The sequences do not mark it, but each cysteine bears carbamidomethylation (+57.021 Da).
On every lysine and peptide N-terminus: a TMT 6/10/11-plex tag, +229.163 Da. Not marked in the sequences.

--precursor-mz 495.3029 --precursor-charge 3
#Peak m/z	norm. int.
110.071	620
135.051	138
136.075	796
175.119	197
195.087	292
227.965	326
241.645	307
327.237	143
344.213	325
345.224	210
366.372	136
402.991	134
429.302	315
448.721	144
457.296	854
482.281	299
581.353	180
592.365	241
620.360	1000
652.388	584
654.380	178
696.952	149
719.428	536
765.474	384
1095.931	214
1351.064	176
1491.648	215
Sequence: NLYVIAVHGIR
Conf.: 99%
Other contenders: nothing close
Theoretical neutral mass: 1482.8874 Da | Matched intensity: 78% | Backbone bonds with an ion: 9 of 10 | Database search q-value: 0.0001 | Neutral mass: 1482.887 Da | Order not shown by the fragments: G9-I10
Peak assignments: 110.071 [imm. H] | 136.075 [imm. Y] | 175.119 [y1] | 195.087 [HG internal] | 241.645 [y4^2] | 344.213 [b1] | 345.224 [y3] | 429.302 [a2] | 457.296 [b2] | 482.281 [y4] | 581.353 [y5] | 592.365 [a3] | 620.360 [b3] | 652.388 [y6] | 719.428 [b4] | 765.474 [y7]

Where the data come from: Biological source: Drosophila melanogaster. Experimental condition: material: embryos; time: 18-24 h after egg laying; extract: anti-HA immunoprecipitation; mixed conditions: BRWD3-HA IP and Oregon-R control IP, 3 replicates each. The sample was digested using trypsin. Spectra were acquired by HCD fragmentation; the instrument was Orbitrap Fusion.